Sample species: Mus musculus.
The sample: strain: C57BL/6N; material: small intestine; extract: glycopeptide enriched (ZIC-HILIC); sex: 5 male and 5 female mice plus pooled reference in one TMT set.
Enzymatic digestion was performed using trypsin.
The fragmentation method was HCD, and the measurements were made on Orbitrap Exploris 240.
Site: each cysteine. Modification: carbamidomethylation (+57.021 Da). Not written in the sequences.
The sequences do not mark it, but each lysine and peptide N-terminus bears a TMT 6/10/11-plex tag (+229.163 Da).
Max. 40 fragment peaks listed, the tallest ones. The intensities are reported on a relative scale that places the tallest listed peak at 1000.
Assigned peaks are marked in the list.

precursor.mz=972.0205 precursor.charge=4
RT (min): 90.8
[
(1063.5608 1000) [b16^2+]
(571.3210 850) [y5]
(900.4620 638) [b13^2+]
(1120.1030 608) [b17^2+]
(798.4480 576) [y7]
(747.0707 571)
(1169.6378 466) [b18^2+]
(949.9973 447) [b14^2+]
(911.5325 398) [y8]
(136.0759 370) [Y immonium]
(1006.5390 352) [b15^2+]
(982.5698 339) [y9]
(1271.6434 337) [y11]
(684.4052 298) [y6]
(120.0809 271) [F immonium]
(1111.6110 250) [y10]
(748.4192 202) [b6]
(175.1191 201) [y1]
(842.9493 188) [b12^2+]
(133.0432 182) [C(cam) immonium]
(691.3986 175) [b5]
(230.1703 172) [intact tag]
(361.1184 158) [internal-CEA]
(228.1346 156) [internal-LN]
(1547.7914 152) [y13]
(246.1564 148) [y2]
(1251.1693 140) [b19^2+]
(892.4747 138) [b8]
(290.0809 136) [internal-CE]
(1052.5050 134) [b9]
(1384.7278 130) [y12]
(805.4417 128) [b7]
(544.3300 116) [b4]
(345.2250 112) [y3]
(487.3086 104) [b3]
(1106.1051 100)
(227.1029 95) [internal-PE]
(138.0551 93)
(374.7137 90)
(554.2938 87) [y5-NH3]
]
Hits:
#1 ASVGFGGSCFQKDVLNLVYLCEALNLPEVAR (confidence 99%)
PTMs: only the fixed ones
Mass error: +4.1 ppm
Explained intensity: 92%
Residues whose order the peaks leave open: A1-V3, F10-K12, P27-E28